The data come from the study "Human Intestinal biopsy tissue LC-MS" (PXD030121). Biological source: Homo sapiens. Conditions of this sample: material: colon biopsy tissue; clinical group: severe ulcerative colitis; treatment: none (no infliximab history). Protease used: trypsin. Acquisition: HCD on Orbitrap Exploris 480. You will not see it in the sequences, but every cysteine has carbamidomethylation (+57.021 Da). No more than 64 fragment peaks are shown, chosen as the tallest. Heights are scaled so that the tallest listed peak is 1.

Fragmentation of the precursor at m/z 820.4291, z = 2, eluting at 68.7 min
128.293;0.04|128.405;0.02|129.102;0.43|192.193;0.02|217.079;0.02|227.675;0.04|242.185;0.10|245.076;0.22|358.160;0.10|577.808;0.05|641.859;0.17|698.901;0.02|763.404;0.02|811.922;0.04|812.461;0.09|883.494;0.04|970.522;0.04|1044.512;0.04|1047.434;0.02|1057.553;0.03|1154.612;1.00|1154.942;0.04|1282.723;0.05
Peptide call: DEIKPSSAPELQAVR - high
Modified residues: none; Chemical formula: C70H118N20O25; Theoretical neutral mass: 1638.8577 Da; Error: -8.6 ppm; Matched intensity: 74%; Cleavages seen: 7 of 14; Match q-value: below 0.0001; Protein: Coatomer subunit epsilon (COPE, O14579); Precursor neutral mass: 1638.844 Da; Termini: one end was not made by the enzyme
Fragment ions: a2 at 217.08 | internal IK at 242.19 | b2 at 245.08 | b3 at 358.16 | y11^2 at 577.81 | y12^2 at 641.86 | precursor-NH3^2 at 811.92 | y7 at 812.46 | y8 at 883.49 | y9 at 970.52 | y10 at 1057.55 | y11 at 1154.61 | y12 at 1282.72